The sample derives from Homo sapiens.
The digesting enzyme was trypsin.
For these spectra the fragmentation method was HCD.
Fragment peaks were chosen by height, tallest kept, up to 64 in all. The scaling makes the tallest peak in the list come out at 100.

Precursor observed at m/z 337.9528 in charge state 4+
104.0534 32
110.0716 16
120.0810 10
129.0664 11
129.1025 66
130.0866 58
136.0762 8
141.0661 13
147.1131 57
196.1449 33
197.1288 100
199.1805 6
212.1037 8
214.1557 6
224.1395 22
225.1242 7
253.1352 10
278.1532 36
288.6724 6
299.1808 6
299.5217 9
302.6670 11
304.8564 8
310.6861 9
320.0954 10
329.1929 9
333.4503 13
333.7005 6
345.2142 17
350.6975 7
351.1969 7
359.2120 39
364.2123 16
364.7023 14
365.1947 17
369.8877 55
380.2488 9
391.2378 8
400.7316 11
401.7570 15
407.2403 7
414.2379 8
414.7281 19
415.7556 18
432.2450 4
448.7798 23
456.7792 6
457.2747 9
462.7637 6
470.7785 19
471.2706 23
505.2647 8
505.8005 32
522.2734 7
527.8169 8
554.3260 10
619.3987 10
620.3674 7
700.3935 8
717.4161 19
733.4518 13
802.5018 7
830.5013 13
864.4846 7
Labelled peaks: [(147.1131, "y_1 +K"), (278.1532, "y_2 +M"), (391.2378, "y_3 +I"), (380.2488, "y_6++ +RVL"), (448.7798, "y_7++ +H"), (299.5217, "y_7+++"), (505.8005, "y_8++ +N"), (554.3260, "y_9++ +P"), (369.8877, "y_9+++"), (129.1025, "y_1-H2O"), (130.0866, "y_1-NH3"), (224.1395, "b_2-H2O"), (225.1242, "b_2-NH3"), (364.7023, "b_6-H2O++"), (365.1947, "b_6-NH3++"), (414.2379, "b_7-H2O++"), (414.7281, "b_7-NH3++"), (470.7785, "b_8-H2O++"), (471.2706, "b_8-NH3++"), (527.8169, "b_9-NH3++"), (214.1557, "a_2"), (333.4503, "prec-H2O++++"), (333.7005, "prec-NH3++++"), (212.1037, "int PN"), (505.2647, "int PNHR"), (717.4161, "int PNHRVL"), (104.0534, "immonium M"), (110.0716, "immonium H")]
What it could be:
1. QLPNHRVLIMK [high, 99%]
Mods: none
Mass error: +0.9 ppm
Bonds covered: 7 of 10
Taxon: Homo sapiens
Measured neutral mass: 1347.782 Da
Stretches of unproven order: Q1-L2, R6-L8